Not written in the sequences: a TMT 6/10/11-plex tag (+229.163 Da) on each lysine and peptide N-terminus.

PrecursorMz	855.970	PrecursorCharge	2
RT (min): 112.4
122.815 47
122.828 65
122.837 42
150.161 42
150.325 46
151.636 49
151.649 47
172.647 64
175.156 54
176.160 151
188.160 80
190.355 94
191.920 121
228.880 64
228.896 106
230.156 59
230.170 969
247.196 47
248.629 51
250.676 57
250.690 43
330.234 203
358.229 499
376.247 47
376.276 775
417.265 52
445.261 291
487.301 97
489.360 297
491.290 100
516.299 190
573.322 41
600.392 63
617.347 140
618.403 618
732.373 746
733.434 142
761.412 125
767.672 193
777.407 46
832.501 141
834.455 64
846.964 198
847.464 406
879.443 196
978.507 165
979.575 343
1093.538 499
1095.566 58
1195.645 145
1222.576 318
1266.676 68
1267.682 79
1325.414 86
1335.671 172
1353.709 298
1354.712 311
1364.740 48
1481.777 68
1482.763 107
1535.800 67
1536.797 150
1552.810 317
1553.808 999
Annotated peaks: 376.276 = y1, 489.360 = y2, 618.403 = y3, 733.434 = y4, 832.501 = y5, 979.575 = y6, 1195.645 = y8, 1266.676 = y9, 1353.709 = y10, 358.229 = b1, 445.261 = b2, 516.299 = b3, 617.347 = b4, 732.373 = b5, 879.443 = b6, 978.507 = b7, 1093.538 = b8, 1222.576 = b9, 1335.671 = b10, 600.392 = y3-H2O, 330.234 = a1, 417.265 = a2, 846.964 = parent-H2O(2+), 847.464 = parent-NH3(2+), 230.170 = intact tag, 1267.682 = y9+i, 1354.712 = y10+i
Assignment: QSATDFVDEIK, confident
Formula: C70[13C]8H125N15[15N]2O25
Explained intensity: 68%
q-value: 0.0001
Order taken from the database: none

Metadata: The analysed material came from Lacticaseibacillus rhamnosus. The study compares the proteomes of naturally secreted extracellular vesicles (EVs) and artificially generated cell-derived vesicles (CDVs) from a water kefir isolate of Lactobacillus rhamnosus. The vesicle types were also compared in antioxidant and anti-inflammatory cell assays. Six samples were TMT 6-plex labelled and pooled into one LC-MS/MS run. The sample: strain: BS-Pro-8 (KCTC 15876BP); material: bacterial vesicles (extracellular vesicles and cell-derived vesicles, pooled); method: TMT 6-plex, nano-LC C18, Orbitrap Exploris 480; tmt channels: extracellular vesicles and cell-derived vesicles. The protein sample was treated with trypsin for digestion. Fragmentation was carried out by HCD.